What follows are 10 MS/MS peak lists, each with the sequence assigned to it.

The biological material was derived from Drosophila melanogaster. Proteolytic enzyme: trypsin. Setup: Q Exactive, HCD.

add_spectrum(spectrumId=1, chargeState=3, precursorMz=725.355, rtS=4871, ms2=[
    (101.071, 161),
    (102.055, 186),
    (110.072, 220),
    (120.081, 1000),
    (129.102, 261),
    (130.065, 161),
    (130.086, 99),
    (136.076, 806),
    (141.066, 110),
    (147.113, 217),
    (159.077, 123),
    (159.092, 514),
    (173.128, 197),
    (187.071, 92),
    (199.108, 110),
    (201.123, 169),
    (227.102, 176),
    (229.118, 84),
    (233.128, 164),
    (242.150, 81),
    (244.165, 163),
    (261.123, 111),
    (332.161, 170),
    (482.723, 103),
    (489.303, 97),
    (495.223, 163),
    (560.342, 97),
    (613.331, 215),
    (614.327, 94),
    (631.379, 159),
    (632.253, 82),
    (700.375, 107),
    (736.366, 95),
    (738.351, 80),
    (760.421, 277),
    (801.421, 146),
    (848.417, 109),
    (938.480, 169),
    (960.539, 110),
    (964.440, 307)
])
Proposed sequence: GEPYAYIQYETVEAATAAVK
Conf.: good, 90%
PTMs: none | Elemental formula: C99H148N22O33 | Organism: Drosophila melanogaster
Annotation:
136.076: immonium Y
760.421: y8
129.102: y1-H2O
147.113: y1
102.055: immonium E
332.161: internal-PYA
495.223: internal-PYAY
101.071: immonium Q
631.379: y7
159.077: a2
960.539: y10
130.086: y1-NH3
560.342: y6
489.303: y5
736.366: internal-PYAYIQ
187.071: b2
242.150: internal-AAV

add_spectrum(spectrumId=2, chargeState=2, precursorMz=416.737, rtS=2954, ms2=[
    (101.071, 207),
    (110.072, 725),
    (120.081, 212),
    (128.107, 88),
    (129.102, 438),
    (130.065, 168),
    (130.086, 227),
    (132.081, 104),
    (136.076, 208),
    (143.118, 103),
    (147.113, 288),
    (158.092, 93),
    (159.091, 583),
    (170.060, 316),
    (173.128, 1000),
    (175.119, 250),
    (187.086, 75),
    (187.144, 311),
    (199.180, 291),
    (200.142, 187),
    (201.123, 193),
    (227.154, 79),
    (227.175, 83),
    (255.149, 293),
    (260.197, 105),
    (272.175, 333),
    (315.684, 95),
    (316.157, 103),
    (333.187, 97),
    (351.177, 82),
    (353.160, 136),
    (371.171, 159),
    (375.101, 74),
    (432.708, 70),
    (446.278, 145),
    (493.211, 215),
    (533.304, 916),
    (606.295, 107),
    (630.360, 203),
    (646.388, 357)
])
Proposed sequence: WLSISAR
Conf.: firm, 99%
PTMs: none | Elemental formula: C38H61N11O10
Annotation:
533.304: y5
159.091: immonium W
646.388: y6
272.175: a2
175.119: y1
333.187: y3
158.092: y1-NH3

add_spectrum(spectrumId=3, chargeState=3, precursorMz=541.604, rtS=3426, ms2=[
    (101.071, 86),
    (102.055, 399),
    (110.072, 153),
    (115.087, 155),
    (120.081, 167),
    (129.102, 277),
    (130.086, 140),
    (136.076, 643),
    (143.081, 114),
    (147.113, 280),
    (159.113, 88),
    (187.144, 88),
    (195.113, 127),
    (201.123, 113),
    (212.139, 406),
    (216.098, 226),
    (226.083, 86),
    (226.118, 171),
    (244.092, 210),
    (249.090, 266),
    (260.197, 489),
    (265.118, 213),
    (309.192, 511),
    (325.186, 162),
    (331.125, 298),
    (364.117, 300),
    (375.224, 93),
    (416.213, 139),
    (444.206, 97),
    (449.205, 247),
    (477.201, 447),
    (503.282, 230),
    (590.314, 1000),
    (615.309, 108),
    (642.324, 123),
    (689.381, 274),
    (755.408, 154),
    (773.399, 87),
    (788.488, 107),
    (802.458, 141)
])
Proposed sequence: M(+15.99)TDIITNEVSGADLK
Conf.: firm, 99%
PTMs: oxidation on M1 | Elemental formula: C67H115N17O27S | Organism: Drosophila melanogaster
Annotation:
590.314: y6
260.197: y2
477.201: b4
102.055: immonium E
364.117: b3
331.125: internal-SGAD
147.113: y1
129.102: y1-H2O
689.381: y7
249.090: b2
449.205: a4
503.282: y5
216.098: internal-SGA
244.092: internal-GAD
130.086: y1-NH3
444.206: internal-TNEV
375.224: y3

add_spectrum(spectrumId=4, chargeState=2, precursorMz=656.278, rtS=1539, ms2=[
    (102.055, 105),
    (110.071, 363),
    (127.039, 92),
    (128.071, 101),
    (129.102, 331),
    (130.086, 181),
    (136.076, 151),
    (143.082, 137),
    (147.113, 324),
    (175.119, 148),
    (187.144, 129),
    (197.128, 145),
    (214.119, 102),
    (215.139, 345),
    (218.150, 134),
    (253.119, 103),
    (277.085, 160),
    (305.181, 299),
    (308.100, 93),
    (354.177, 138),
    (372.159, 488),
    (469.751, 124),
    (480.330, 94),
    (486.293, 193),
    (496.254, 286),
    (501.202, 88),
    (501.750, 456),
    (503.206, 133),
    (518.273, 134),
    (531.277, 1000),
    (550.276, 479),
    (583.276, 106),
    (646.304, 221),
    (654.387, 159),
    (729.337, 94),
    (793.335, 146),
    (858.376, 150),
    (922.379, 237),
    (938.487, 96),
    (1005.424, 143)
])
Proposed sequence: ELM(+15.99)EM(+15.99)DPESAK
Conf.: firm, 99%
PTMs: oxidation on M3 and oxidation on M5 | Elemental formula: C52H86N12O23S2 | Organism: Drosophila melanogaster
Annotation:
531.277: y5
372.159: b3-H2O
215.139: a2
129.102: y1-H2O
147.113: y1
305.181: y3
922.379: y8
646.304: y6
130.086: y1-NH3
277.085: internal-M(+15.99)E
793.335: y7
1005.424: y9-CH4SO
218.150: y2
102.055: a1
729.337: y7-CH4SO
501.202: b4-H2O

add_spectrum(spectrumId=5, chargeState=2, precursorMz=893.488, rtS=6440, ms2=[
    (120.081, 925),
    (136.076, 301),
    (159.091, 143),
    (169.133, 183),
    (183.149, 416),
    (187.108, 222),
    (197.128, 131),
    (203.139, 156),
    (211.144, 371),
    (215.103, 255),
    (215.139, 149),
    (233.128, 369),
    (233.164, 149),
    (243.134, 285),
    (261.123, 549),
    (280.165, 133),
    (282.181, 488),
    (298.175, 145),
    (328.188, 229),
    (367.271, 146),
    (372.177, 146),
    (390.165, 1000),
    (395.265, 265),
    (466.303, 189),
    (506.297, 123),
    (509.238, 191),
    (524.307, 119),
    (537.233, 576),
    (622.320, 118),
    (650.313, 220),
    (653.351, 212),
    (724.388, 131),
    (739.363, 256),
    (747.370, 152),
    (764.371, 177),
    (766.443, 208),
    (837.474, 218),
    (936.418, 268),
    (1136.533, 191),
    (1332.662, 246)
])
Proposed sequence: LEEPIALAPIPYEFIA
Conf.: good, 90%
PTMs: none | Elemental formula: C87H132N16O24 | Organism: Drosophila melanogaster
Annotation:
390.165: internal-PYE
120.081: immonium F
537.233: internal-PYEF
282.181: internal-PIA
136.076: immonium Y
243.134: b2
395.265: internal-PIAL
739.363: y6
837.474: b8
653.351: b6
766.443: b7
466.303: internal-PIALA
203.139: y2
747.370: internal-PIPYEF
215.139: a2
372.177: b3

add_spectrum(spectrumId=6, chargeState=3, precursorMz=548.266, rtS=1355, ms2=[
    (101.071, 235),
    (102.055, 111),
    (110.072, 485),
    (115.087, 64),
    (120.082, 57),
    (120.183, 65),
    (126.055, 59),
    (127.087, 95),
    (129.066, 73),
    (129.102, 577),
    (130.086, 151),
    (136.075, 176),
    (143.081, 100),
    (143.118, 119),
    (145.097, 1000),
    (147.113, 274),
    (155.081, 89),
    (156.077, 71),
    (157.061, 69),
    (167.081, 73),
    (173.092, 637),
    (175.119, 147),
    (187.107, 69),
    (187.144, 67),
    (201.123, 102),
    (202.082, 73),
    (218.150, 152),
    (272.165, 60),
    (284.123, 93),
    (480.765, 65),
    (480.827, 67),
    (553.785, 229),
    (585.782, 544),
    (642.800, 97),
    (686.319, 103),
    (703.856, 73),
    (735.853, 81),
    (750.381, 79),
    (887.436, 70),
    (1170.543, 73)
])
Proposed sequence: TAVSNPGEHSAM(+15.99)QVAK
Conf.: firm, 99%
PTMs: oxidation on M12 | Elemental formula: C67H111N21O25S | Organism: Drosophila melanogaster
Annotation:
145.097: a2
173.092: b2
129.102: y1-H2O
585.782: y11^2
110.072: immonium H
147.113: y1
101.071: immonium Q
553.785: y11-CH4SO^2
218.150: y2
130.086: y1-NH3
102.055: immonium E
686.319: y13^2
201.123: y2-NH3
642.800: y12^2
284.123: internal-PGE
155.081: b2-H2O
735.853: y14^2
750.381: y7
703.856: y14-CH4SO^2
202.082: internal-SN
887.436: y8
187.107: internal-VS

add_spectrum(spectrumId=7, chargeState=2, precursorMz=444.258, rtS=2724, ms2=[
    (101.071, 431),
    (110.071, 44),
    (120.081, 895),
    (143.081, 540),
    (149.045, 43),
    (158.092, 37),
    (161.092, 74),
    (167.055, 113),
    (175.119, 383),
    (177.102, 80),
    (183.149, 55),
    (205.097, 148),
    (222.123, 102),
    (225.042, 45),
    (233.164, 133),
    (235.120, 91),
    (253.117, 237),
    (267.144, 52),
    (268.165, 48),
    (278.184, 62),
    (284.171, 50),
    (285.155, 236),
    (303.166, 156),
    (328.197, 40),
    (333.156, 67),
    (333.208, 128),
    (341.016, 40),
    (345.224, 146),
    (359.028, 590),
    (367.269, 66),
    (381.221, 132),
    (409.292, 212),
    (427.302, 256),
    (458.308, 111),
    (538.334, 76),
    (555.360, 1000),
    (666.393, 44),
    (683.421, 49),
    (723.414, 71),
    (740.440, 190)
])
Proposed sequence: FGQPLGIR
Conf.: firm, 99%
PTMs: none | Elemental formula: C41H66N12O10
Annotation:
555.360: y5
120.081: immonium F
101.071: immonium Q
175.119: y1
740.440: y7
205.097: b2
345.224: y3
458.308: y4
177.102: a2
538.334: y5-NH3
723.414: y7-NH3
333.156: b3
278.184: y5^2
683.421: y6
268.165: internal-PLG
666.393: y6-NH3
328.197: y3-NH3
158.092: y1-NH3

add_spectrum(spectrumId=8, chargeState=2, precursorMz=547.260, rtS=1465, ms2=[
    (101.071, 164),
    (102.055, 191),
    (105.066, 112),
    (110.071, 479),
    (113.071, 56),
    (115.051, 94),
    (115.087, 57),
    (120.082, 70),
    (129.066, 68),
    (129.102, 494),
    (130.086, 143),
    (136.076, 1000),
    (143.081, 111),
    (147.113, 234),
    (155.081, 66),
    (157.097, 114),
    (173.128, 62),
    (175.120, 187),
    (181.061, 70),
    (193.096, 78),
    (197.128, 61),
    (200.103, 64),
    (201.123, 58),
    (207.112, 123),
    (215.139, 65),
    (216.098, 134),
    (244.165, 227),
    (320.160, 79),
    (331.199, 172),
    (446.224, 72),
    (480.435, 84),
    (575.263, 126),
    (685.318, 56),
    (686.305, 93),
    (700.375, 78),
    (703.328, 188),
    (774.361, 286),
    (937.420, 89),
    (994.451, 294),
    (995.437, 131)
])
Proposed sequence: VGYAQEDSPK
Conf.: firm, 99%
PTMs: none | Elemental formula: C47H72N12O18 | Organism: Drosophila melanogaster
Annotation:
136.076: immonium Y
129.102: a2
994.451: y9
774.361: y7
147.113: y1
244.165: y2
102.055: immonium E
703.328: y6
331.199: y3
101.071: immonium Q
130.086: y1-NH3
575.263: y5
157.097: b2
686.305: y6-NH3
937.420: y8
320.160: b3
446.224: y4
200.103: internal-AQ
685.318: y6-H2O

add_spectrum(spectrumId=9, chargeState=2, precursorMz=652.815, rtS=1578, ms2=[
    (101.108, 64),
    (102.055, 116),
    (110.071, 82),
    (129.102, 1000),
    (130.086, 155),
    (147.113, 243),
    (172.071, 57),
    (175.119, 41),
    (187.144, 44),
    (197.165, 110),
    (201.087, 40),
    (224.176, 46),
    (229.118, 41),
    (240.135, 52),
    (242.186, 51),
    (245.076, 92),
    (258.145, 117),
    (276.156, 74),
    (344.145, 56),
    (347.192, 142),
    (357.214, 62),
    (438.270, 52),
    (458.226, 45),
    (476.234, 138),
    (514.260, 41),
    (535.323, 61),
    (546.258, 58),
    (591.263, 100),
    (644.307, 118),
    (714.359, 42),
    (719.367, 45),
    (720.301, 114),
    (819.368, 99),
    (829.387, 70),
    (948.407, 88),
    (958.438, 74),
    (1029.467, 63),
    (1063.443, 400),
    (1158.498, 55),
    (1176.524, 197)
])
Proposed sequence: KLDEVEDEAEK
Conf.: firm, 99%
PTMs: none | Elemental formula: C54H89N13O24 | Organism: Drosophila melanogaster
Annotation:
129.102: y1-H2O
1063.443: y9
147.113: y1
1176.524: y10
130.086: y1-NH3
347.192: y3
476.234: y4
644.307: p-NH3^2
258.145: y2-H2O
102.055: immonium E
720.301: y6
591.263: y5
819.368: y7
245.076: internal-DE
948.407: y8
276.156: y2
958.438: b8
829.387: b7
101.108: a1
1029.467: b9
357.214: b3
344.145: internal-DEV
1158.498: b10
242.186: b2
224.176: b2-H2O
458.226: y4-H2O
714.359: b6
229.118: internal-LD
201.087: internal-EA

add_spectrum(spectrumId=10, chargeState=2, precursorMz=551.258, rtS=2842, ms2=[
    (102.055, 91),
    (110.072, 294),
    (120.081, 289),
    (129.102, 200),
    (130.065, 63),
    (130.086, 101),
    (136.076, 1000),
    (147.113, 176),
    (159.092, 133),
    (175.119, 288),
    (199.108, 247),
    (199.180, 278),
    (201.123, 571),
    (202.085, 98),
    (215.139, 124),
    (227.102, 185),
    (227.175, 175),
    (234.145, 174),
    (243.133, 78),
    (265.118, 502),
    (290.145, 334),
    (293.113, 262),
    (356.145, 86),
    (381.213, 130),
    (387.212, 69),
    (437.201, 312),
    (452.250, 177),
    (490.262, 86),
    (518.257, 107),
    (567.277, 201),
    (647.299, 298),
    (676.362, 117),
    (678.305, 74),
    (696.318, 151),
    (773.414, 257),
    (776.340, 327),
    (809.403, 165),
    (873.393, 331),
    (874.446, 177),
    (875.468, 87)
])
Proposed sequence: DIPEELDDR
Conf.: firm, 99%
PTMs: none | Elemental formula: C45H72N12O20 | Organism: Drosophila melanogaster
Annotation:
201.123: a2
290.145: y2
873.393: y7
776.340: y6
437.201: y7^2
647.299: y5
175.119: y1
518.257: y4
102.055: immonium E
356.145: internal-PEE